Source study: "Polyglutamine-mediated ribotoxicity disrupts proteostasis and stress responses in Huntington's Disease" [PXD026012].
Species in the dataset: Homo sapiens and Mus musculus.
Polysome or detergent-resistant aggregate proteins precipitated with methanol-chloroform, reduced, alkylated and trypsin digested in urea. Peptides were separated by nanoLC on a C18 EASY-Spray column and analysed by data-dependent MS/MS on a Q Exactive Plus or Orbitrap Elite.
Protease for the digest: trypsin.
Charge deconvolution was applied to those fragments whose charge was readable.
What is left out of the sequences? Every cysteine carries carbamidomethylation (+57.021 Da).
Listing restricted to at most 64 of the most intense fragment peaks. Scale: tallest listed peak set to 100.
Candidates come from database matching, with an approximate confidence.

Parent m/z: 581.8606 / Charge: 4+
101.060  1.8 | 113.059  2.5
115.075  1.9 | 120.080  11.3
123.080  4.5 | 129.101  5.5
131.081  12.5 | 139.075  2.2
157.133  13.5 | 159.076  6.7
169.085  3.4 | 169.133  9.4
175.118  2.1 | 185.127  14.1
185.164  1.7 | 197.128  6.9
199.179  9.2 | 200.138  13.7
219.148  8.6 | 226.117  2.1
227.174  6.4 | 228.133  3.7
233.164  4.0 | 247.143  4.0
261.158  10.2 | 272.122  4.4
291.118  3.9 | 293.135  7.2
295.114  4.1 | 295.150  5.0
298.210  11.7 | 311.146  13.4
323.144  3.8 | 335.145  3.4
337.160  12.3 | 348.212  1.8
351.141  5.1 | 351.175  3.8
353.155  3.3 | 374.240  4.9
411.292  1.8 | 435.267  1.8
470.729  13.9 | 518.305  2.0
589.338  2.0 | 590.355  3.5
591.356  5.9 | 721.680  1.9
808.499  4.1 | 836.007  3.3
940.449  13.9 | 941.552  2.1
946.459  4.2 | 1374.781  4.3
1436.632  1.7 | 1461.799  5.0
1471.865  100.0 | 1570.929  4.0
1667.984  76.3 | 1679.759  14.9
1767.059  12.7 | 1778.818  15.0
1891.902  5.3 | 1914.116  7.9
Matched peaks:
y1 175.118
y12 1471.865
y13 1570.929
y14 1667.984
y15 1767.059
y16 1914.116
b2 185.127
b3 298.210
b4 411.292
a2 157.133
internal VP-28 169.133
internal VP 197.128
internal II-28 199.179
internal QV-28 200.138
internal FV-28 219.148
internal PQ 226.117
internal II 227.174
internal QV 228.133
internal IF-28 233.164
internal FV 247.143
internal IF 261.158
internal IIF 374.240
Imm-F 120.080
Likeliest peptide: AIIIFVPVPQLKSFQKIQVR [highly likely, 90%]
Modifications: none | Calculated monoisotopic mass: 2323.4144 Da | Precursor error: -0.5 ppm | Cleavages seen: 8 of 19 | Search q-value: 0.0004 | Protein's organism: Homo sapiens | Measured neutral mass: 2323.413 Da | Order taken from the database: A1-I2, P9-V19